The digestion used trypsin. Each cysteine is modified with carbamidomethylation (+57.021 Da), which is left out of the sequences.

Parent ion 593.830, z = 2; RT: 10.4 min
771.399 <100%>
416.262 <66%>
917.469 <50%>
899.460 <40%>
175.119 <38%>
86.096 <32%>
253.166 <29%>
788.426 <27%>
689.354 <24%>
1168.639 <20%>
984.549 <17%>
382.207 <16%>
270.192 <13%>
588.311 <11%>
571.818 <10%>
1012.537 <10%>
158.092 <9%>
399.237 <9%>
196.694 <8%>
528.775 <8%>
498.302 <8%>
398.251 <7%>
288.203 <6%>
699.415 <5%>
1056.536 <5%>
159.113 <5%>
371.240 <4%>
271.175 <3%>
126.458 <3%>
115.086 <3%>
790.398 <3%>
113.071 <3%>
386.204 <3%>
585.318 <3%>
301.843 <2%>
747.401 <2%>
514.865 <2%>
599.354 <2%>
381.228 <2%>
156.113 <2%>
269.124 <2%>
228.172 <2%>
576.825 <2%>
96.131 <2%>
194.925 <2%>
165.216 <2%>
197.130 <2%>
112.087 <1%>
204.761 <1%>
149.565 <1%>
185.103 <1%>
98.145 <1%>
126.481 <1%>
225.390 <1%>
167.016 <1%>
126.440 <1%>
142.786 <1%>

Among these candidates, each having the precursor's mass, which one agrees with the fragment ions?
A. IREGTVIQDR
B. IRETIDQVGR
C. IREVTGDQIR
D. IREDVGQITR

The answer is C. Matching b and y ions: 6 for A, 6 for B, 15 for C and 6 for D.

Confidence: 99%
Peak labels: b7 = 771.399; y3 = 416.262; y8 = 917.469; b8 = 899.460; y1 = 175.119; Imm-L/I = 86.096; b2-NH3 = 253.166; y7 = 788.426; y6 = 689.354; a9 = 984.549; b3-NH3 = 382.207; b2 = 270.192; y5 = 588.311; b9 = 1012.537; y1-NH3 = 158.092; b3 = 399.237; y9-NH3²⁺ = 528.775; b4 = 498.302; y3-H2O = 398.251; y2 = 288.203; y9-NH3 = 1056.536; a3 = 371.240; y2-NH3 = 271.175; b7²⁺ = 386.204; prec-NH3²⁺ = 585.318; b5 = 599.354; b3-H2O = 381.228; Imm-R-NH3 = 112.087